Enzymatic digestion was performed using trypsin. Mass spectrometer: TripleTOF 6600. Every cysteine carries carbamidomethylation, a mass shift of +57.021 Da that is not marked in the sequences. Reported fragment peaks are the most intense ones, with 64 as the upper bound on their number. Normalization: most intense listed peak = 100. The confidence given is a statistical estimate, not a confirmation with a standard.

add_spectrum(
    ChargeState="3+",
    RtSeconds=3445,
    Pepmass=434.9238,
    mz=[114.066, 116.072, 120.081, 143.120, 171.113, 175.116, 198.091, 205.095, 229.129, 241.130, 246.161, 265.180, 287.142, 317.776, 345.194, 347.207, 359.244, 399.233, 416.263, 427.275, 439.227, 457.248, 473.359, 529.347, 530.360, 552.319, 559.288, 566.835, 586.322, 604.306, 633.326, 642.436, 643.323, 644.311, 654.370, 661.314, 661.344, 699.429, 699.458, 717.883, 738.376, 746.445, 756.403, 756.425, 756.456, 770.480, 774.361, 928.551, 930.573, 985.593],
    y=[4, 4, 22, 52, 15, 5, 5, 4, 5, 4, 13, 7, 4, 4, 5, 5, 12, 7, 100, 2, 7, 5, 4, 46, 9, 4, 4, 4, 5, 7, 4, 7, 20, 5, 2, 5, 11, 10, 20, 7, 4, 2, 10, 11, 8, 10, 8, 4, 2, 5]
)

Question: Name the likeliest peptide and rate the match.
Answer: GLFGGTAGLLGLAR - 99%

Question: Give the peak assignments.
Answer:
m/z 416.263: y4
m/z 143.120: a2
m/z 529.347: y5
m/z 120.081: immonium F
m/z 643.323: b8-H2O
m/z 699.458: y7
m/z 171.113: b2
m/z 246.161: y2
m/z 359.244: y3
m/z 661.344: b8
m/z 770.480: y8
m/z 756.403: b9-H2O
m/z 642.436: y6
m/z 265.180: y5²⁺
m/z 399.233: y4-NH3
m/z 604.306: b7
m/z 175.116: y1
m/z 229.129: y2-NH3
m/z 586.322: b7-H2O
m/z 985.593: y11
m/z 205.095: FG internal
m/z 287.142: GGTA internal
m/z 566.835: y12²⁺
m/z 928.551: y10
m/z 427.275: y9-H2O²⁺

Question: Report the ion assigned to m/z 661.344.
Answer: It is b8 at m/z 661.344: the first 8 residues (GLFGGTAG), charge 1+.

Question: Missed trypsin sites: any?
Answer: None present.

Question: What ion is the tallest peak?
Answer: The ion y4 gives the peak at m/z 416.263; it corresponds to the last 4 residues (GLAR), charge 1+.